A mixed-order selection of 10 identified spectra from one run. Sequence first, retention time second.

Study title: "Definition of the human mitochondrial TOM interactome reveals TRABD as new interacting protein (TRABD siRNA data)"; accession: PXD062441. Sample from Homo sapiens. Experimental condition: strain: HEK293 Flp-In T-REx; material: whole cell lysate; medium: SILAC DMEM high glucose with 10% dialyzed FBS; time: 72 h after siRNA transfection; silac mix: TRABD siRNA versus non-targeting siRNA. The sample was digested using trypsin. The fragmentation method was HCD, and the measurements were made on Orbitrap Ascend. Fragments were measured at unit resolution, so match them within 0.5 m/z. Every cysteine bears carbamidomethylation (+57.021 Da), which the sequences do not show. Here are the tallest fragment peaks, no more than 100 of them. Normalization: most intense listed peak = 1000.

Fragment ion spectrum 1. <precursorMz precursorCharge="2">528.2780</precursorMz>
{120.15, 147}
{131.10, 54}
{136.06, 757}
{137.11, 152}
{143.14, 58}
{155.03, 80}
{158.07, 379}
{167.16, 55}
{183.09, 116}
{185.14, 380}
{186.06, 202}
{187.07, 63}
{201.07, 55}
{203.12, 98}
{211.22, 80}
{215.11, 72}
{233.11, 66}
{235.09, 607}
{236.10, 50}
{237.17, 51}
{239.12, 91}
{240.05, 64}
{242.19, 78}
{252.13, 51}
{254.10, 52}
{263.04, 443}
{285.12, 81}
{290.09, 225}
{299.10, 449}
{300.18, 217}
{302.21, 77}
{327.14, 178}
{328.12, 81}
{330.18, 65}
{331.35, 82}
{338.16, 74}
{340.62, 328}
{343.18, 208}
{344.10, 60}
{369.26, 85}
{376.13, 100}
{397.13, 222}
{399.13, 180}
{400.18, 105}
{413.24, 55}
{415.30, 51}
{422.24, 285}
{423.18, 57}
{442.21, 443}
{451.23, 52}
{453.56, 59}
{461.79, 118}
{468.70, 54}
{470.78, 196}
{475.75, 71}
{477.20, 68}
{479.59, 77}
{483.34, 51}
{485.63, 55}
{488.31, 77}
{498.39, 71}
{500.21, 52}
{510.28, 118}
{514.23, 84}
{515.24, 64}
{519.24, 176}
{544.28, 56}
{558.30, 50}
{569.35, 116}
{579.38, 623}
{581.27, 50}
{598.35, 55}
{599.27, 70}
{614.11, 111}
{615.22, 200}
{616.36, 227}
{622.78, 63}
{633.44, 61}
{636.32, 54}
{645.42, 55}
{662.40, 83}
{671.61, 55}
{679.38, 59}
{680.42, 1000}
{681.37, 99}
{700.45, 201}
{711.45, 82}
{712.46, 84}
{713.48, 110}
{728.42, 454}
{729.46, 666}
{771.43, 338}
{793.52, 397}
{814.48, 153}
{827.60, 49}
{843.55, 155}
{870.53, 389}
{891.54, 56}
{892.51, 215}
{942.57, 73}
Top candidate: DFLTHVSAR(+10.01)
Reliability: high
Peak labels:
- imm F, 120.15
- y1-H2O, 167.16
- y1, 185.14
- a2, 235.09
- y2-NH3, 239.12
- b2, 263.04
- y6 2+, 340.62
- y3, 343.18
- b3, 376.13
- y4, 442.21
- y8 2+, 470.78
- b4, 477.20
- parent-H2O 2+, 519.24
- y5, 579.38
- y6-H2O, 662.40
- y6, 680.42
- y6 13C, 681.37
- b6, 713.48
- y7, 793.52
tR = 34.2 min

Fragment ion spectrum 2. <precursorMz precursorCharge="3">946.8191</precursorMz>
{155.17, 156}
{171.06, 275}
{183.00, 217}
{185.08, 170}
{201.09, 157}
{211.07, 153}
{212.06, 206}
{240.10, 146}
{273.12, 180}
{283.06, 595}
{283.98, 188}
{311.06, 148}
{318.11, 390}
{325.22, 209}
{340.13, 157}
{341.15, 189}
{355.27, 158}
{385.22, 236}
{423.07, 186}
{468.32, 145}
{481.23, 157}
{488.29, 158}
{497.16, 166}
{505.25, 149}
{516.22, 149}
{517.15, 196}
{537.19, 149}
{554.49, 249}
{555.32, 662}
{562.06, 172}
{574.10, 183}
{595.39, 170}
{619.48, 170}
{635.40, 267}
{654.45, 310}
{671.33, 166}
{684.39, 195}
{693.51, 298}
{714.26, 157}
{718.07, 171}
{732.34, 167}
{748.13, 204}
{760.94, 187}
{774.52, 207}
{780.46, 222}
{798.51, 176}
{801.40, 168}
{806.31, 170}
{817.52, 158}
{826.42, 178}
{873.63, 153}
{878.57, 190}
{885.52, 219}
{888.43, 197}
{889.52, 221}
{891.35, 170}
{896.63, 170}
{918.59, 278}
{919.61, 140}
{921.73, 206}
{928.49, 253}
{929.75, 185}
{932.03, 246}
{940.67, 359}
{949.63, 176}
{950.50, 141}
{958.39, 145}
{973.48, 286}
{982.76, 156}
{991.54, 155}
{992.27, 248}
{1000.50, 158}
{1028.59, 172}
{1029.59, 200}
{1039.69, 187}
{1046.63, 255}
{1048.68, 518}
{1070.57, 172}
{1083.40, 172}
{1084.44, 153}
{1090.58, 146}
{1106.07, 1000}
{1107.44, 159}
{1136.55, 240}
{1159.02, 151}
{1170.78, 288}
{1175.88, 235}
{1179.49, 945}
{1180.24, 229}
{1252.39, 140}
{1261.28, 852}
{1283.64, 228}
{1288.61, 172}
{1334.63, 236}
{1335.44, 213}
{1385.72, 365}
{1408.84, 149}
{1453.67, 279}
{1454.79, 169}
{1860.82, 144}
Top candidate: GLFYFDNSFR(+10.01)PVPLEQTYVGITEK(+8.01)
Reliability: high
Peak labels:
- y1, 155.17
- b2, 171.06
- b3, 318.11
- y3, 385.22
- b4, 481.23
- y5, 555.32
- y6, 654.45
- y12 2+, 693.51
- y7, 817.52
- y8, 918.59
- y8 13C, 919.61
- parent-H2O 3+, 940.67
- y17 2+, 991.54
- y9-H2O, 1028.59
- y18-H2O 2+, 1039.69
- y9, 1046.63
- y18 2+, 1048.68
- y19 2+, 1106.07
- y20 2+, 1179.49
- y21 2+, 1261.28
- y11, 1288.61
- y22 2+, 1334.63
- y12, 1385.72
- b12, 1453.67
- b12 13C, 1454.79
tR = 68.9 min

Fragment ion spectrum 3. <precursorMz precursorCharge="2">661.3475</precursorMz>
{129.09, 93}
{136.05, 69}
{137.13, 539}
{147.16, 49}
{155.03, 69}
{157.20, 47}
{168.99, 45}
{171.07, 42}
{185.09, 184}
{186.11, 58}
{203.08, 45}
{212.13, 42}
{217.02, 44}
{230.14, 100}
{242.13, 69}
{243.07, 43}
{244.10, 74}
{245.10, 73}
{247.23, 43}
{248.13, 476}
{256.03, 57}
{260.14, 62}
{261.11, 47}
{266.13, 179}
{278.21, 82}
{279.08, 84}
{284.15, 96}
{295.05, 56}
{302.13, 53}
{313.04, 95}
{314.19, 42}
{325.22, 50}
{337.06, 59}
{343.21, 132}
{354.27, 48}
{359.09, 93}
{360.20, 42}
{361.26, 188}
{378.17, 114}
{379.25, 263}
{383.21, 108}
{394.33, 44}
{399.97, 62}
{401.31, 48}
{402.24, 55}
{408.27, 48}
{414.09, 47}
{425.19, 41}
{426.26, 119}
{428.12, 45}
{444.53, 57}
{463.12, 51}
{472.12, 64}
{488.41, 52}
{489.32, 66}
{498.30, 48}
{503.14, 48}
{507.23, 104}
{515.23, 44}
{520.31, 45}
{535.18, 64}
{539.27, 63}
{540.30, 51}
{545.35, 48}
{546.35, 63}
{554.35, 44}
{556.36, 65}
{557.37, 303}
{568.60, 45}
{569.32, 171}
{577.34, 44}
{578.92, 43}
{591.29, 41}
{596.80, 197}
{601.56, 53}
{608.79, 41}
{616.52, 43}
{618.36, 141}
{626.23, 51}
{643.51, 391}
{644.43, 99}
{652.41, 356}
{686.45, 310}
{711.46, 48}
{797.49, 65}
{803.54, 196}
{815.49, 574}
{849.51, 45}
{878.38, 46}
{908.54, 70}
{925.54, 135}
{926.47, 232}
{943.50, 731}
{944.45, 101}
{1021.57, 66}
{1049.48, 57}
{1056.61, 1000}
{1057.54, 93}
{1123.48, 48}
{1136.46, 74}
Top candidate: EK(+8.01)LQEEMLQR(+10.01)
Reliability: high
Peak labels:
- y1, 185.09
- b2-H2O, 248.13
- b2, 266.13
- b3-H2O, 361.26
- b3, 379.25
- b6 2+, 383.21
- y3, 426.26
- b4-H2O, 489.32
- b4, 507.23
- y4-H2O, 539.27
- y4, 557.37
- b9 2+, 569.32
- y9 2+, 596.80
- b5-H2O, 618.36
- parent-H2O 2+, 652.41
- y5, 686.45
- y6-H2O, 797.49
- y6, 815.49
- b7-H2O, 878.38
- y7-H2O, 925.54
- y7-NH3, 926.47
- y7, 943.50
- y7 13C, 944.45
- y8, 1056.61
- y8 13C, 1057.54
tR = 30.5 min

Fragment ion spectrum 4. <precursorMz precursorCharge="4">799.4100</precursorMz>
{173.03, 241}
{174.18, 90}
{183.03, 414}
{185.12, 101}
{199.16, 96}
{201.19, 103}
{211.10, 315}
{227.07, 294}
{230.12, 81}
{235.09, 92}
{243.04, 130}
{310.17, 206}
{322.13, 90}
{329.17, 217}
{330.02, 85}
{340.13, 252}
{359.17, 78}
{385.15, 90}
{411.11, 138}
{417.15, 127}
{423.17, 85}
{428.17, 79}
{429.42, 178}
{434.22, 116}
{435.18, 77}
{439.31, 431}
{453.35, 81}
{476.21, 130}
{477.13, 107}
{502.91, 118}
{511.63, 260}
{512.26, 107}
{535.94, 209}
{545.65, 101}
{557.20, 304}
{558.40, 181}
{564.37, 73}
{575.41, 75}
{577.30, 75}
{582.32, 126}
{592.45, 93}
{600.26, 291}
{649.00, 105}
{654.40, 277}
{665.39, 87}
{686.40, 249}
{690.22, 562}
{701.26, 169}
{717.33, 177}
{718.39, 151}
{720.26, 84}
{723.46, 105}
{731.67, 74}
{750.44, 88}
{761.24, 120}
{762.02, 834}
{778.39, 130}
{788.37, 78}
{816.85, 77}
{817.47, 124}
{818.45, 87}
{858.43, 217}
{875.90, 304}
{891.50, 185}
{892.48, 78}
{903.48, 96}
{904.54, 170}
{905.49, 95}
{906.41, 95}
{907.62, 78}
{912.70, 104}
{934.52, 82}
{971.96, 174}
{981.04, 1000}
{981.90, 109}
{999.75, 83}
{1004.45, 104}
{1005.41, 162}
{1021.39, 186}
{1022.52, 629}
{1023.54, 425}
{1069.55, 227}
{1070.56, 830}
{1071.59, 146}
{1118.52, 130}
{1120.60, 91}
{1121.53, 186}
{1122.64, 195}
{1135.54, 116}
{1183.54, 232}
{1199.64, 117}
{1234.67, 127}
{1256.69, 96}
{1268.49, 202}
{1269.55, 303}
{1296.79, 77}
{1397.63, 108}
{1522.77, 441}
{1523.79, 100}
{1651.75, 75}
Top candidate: YASICQQNGIVPIVEPEILPDGDHDLK(+8.01)R(+10.01)
Reliability: high
Peak labels:
- y1, 185.12
- b2, 235.09
- b3, 322.13
- y3, 434.22
- b4, 435.18
- y9 2+, 535.94
- b5-H2O, 577.30
- y10 2+, 592.45
- y5, 686.40
- y13 2+, 762.02
- y7, 858.43
- y15 2+, 875.90
- y17 2+, 981.04
- b9-H2O or b27 3+, 1004.45
- b9-NH3, 1005.41
- b9, 1022.52
- b9 13C, 1023.54
- y9, 1070.56
- y9 13C, 1071.59
- b10-NH3, 1118.52
- b10, 1135.54
- y10, 1183.54
- b11, 1234.67
- y11, 1296.79
- y13, 1522.77
- y13 13C, 1523.79
- y14, 1651.75
tR = 64.3 min

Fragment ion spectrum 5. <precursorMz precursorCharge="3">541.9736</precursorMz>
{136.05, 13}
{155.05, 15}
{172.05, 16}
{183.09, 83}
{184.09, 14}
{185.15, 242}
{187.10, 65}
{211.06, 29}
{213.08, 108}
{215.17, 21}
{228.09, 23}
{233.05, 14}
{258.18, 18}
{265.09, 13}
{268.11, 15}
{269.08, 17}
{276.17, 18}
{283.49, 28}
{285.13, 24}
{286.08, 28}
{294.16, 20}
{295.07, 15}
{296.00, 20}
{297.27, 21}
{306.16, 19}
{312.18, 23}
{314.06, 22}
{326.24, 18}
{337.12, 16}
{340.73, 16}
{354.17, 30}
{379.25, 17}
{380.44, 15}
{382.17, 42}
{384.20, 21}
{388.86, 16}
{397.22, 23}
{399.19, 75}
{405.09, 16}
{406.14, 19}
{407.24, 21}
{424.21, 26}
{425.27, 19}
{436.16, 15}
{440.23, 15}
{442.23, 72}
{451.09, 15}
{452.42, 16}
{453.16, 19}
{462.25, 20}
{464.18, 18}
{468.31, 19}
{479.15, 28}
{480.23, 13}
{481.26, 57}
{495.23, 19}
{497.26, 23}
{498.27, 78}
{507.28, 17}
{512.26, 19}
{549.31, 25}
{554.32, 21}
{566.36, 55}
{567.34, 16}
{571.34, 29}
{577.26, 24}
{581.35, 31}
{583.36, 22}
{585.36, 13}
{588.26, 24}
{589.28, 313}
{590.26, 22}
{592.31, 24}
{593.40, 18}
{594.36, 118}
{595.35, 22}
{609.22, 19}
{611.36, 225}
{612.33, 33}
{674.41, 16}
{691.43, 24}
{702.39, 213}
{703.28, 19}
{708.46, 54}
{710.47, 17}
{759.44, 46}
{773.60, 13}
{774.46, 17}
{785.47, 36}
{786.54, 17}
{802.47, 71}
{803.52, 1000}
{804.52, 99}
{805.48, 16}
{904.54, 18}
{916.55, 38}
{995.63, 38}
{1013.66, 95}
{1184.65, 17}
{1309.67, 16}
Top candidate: LVINGNPITIFQER(+10.01)
Reliability: high
Peak labels:
- y1, 185.15
- b2, 213.08
- y2, 314.06
- y3-H2O, 424.21
- y3, 442.23
- b5, 497.26
- y4-H2O, 571.34
- y4, 589.28
- y4 13C, 590.26
- b6-NH3, 594.36
- b6-NH3 13C, 595.35
- b6, 611.36
- b6 13C, 612.33
- b7-NH3, 691.43
- y5, 702.39
- y5 13C, 703.28
- b7, 708.46
- y6-H2O, 785.47
- y6-H2O 13C, 786.54
- y6, 803.52
- y6 13C, 804.52
- y7, 916.55
- y8, 1013.66
tR = 65.7 min

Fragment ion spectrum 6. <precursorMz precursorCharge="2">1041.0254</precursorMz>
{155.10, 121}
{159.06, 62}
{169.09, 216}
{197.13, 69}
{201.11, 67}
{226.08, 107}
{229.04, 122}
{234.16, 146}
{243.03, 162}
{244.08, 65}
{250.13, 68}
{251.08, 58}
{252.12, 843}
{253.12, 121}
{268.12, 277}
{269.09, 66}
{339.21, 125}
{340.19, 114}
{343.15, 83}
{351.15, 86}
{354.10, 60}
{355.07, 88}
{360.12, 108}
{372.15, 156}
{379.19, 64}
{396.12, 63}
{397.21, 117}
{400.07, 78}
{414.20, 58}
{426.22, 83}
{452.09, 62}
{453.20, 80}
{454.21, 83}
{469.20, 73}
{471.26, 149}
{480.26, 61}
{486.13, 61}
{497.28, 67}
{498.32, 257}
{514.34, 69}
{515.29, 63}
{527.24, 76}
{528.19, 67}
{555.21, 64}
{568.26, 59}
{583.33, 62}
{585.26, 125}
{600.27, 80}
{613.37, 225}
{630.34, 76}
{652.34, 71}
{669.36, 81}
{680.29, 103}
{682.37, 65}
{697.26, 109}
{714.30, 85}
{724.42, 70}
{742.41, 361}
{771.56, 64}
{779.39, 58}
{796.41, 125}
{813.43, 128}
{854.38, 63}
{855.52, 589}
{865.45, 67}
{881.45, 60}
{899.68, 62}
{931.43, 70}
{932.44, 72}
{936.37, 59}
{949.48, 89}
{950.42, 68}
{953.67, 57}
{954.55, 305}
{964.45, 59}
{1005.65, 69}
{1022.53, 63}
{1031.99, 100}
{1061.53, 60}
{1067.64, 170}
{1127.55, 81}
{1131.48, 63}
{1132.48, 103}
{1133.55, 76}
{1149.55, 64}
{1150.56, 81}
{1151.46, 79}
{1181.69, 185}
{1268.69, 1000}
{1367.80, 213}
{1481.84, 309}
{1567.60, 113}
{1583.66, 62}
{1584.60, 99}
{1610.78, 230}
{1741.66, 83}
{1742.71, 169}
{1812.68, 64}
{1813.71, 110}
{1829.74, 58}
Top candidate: VENQENVSNLVIEDTELK(+8.01)
Reliability: high
Peak labels:
- y1, 155.10
- a2, 201.11
- b2, 229.04
- y2, 268.12
- b3, 343.15
- y3-H2O, 379.19
- y3, 397.21
- b4-H2O, 453.20
- b4-NH3, 454.21
- b4, 471.26
- y4-H2O, 480.26
- y4, 498.32
- b5-NH3, 583.33
- b5, 600.27
- y5, 613.37
- b6-NH3, 697.26
- b6, 714.30
- y6-H2O, 724.42
- y6, 742.41
- b7-NH3, 796.41
- b7, 813.43
- y7, 855.52
- y8, 954.55
- parent-H2O 2+, 1031.99
- y9, 1067.64
- b10, 1127.55
- y10, 1181.69
- y11, 1268.69
- y12, 1367.80
- y13, 1481.84
- b14, 1583.66
- y14, 1610.78
tR = 58.0 min

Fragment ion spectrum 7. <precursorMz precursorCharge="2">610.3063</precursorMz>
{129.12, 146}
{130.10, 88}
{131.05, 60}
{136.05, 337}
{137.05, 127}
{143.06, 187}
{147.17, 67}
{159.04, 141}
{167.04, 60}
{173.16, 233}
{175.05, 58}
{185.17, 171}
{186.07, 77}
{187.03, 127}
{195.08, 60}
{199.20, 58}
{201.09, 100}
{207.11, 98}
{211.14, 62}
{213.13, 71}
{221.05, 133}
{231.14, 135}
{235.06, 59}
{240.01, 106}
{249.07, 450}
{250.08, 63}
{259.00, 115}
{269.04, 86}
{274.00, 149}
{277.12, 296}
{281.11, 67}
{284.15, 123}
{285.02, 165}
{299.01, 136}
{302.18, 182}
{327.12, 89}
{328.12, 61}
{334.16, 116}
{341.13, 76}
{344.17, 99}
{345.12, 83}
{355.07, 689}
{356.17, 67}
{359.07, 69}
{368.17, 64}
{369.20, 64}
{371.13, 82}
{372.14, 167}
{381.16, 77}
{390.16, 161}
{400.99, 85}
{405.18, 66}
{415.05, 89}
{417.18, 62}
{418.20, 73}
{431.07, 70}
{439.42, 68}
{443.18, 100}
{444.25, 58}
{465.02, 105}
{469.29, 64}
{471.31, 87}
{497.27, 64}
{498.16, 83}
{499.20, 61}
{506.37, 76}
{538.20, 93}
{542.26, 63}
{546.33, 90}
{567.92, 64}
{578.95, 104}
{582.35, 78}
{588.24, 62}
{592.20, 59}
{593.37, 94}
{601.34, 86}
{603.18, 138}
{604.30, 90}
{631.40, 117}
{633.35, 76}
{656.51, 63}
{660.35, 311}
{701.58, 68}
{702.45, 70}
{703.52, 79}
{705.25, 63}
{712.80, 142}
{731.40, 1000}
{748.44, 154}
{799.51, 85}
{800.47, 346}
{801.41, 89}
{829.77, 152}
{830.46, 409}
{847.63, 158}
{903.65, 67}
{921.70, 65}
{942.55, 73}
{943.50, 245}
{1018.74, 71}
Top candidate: EFLVAGGEDFK(+8.01)
Reliability: high
Peak labels:
- a2, 249.07
- b2, 277.12
- y2-H2O, 284.15
- y2, 302.18
- b3-H2O, 372.14
- b3, 390.16
- y3, 417.18
- b4-H2O, 471.31
- b5-H2O, 542.26
- y4, 546.33
- parent-H2O 2+, 601.34
- y5, 603.18
- y6, 660.35
- y7, 731.40
- y8, 830.46
- y9, 943.50
tR = 48.8 min

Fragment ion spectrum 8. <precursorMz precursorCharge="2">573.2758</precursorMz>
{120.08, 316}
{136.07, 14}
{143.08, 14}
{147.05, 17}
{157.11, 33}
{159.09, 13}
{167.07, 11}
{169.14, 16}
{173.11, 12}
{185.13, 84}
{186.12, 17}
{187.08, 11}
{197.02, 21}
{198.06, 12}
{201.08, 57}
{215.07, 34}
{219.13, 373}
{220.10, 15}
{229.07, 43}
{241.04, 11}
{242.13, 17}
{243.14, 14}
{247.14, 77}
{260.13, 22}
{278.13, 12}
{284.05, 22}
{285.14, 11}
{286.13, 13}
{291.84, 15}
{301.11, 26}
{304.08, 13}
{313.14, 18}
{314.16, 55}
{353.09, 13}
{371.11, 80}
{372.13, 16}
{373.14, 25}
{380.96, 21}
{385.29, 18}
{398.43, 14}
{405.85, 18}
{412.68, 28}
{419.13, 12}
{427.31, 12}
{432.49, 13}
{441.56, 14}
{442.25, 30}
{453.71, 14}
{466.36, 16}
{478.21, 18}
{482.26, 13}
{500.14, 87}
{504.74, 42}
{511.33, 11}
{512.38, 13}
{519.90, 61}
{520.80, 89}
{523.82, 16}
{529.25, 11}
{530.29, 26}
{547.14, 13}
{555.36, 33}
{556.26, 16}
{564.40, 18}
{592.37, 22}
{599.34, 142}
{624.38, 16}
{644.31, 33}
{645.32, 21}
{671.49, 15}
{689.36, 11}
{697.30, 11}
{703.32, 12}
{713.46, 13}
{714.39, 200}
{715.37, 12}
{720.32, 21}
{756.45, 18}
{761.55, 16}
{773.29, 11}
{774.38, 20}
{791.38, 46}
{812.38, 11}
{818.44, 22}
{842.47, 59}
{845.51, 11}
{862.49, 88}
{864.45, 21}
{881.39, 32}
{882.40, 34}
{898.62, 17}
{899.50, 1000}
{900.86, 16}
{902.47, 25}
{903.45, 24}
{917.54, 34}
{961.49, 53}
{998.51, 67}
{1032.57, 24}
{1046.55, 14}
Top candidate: FVGQDVEGER(+10.01)
Reliability: high
Peak labels:
- y1, 185.13
- a2, 219.13
- b2-H2O, 229.07
- b2, 247.14
- y2, 314.16
- y3, 371.11
- y3 13C, 372.13
- y4, 500.14
- b5-NH3, 530.29
- y5, 599.34
- y6, 714.39
- y6 13C, 715.37
- y7, 842.47
- y8-H2O, 881.39
- y8-NH3, 882.40
- y8, 899.50
- b9, 961.49
- y9, 998.51
tR = 25.4 min

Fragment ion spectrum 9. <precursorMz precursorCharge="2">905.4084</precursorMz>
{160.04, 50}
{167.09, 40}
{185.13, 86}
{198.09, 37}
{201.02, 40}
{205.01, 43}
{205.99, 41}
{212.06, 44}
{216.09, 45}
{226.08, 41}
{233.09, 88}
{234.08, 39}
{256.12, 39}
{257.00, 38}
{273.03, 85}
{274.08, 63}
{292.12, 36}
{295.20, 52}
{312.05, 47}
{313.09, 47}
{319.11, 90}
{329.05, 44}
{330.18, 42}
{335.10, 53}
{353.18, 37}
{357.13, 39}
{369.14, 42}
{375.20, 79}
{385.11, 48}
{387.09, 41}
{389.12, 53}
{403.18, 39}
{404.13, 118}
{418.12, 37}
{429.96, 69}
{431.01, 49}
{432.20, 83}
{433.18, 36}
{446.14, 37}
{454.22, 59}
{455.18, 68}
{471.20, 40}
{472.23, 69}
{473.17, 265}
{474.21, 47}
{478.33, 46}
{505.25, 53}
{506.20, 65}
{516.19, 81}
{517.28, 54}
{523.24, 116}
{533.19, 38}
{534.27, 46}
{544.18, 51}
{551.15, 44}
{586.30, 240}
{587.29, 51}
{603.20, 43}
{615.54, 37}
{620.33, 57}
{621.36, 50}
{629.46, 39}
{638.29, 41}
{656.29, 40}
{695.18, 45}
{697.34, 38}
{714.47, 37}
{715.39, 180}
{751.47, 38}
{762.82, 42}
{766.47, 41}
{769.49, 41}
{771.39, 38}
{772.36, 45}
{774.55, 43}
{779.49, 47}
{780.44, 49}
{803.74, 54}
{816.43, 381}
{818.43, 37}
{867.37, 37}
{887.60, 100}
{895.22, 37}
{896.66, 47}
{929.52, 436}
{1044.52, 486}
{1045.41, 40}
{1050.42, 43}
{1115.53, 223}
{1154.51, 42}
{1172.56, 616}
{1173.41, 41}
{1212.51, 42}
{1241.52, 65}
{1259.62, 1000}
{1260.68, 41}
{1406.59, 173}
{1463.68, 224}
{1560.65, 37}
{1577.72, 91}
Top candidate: MTNGFSGADLTEICQR(+10.01)
Reliability: high
Peak labels:
- y1-H2O, 167.09
- y1, 185.13
- a2, 205.01
- b2, 233.09
- y2-H2O, 295.20
- a3, 319.11
- b3-H2O, 329.05
- b4-NH3, 387.09
- b4, 404.13
- y3-H2O, 455.18
- y3, 473.17
- y3 13C, 474.21
- a5, 523.24
- b5-H2O, 533.19
- b5-NH3, 534.27
- b5, 551.15
- y4, 586.30
- y4 13C, 587.29
- b6-H2O, 620.33
- b6, 638.29
- y5-H2O, 697.34
- y5, 715.39
- y6, 816.43
- y7, 929.52
- y8, 1044.52
- y8 13C, 1045.41
- y9, 1115.53
- y10-H2O, 1154.51
- y10, 1172.56
- y10 13C, 1173.41
- y11-H2O, 1241.52
- y11, 1259.62
- y11 13C, 1260.68
- y12, 1406.59
- y13, 1463.68
- y14-NH3, 1560.65
- y14, 1577.72
tR = 52.3 min

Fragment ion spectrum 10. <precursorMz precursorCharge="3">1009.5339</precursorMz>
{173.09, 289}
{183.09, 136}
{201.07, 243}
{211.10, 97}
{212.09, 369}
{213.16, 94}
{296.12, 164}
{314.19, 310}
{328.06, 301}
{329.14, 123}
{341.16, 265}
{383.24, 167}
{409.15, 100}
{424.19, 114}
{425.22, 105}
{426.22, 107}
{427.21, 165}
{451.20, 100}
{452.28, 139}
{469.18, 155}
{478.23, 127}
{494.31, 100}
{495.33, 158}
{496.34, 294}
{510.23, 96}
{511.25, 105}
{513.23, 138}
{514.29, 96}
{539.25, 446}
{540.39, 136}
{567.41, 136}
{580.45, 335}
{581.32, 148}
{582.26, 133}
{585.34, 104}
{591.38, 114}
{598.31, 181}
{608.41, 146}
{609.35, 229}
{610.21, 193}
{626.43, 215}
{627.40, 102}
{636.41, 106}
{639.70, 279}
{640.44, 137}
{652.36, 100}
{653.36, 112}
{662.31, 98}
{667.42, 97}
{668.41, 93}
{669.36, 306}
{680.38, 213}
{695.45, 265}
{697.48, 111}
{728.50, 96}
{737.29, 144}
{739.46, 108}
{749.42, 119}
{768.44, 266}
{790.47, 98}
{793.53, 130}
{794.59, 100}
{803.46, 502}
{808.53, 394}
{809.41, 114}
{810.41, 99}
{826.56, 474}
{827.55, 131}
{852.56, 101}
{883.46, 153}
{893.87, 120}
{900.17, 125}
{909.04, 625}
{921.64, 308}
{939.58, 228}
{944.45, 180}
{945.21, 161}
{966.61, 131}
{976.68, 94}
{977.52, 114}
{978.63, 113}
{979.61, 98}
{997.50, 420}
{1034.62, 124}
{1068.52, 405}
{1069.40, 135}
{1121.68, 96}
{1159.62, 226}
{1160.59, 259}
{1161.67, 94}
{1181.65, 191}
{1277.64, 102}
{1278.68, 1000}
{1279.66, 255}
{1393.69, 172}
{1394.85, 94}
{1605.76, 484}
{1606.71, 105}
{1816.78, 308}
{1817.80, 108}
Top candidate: TVLLSIQALLSAPNPDDPLANDVAEQWK(+8.01)
Reliability: high
Peak labels:
- a2, 173.09
- b2-H2O, 183.09
- b2, 201.07
- b3, 314.19
- y2, 341.16
- b4, 427.21
- y3-NH3, 452.28
- y3, 469.18
- b5-H2O, 496.34
- y10 2+, 591.38
- y4, 598.31
- b6-H2O, 609.35
- y5-NH3, 652.36
- y5, 669.36
- y12 2+, 697.48
- y6, 768.44
- y14 2+, 803.46
- b8-H2O or b16-H2O 2+, 808.53
- b8, 826.56
- b8 13C, 827.55
- y7, 883.46
- y16 2+, 909.04
- b9-H2O, 921.64
- b9, 939.58
- y17 2+, 944.45
- y8, 997.50
- b10-H2O, 1034.62
- y9, 1068.52
- y9 13C, 1069.40
- y10, 1181.65
- y11, 1278.68
- y12, 1393.69
- y12 13C, 1394.85
- y14, 1605.76
- y14 13C, 1606.71
- y16, 1816.78
- y16 13C, 1817.80
tR = 74.1 min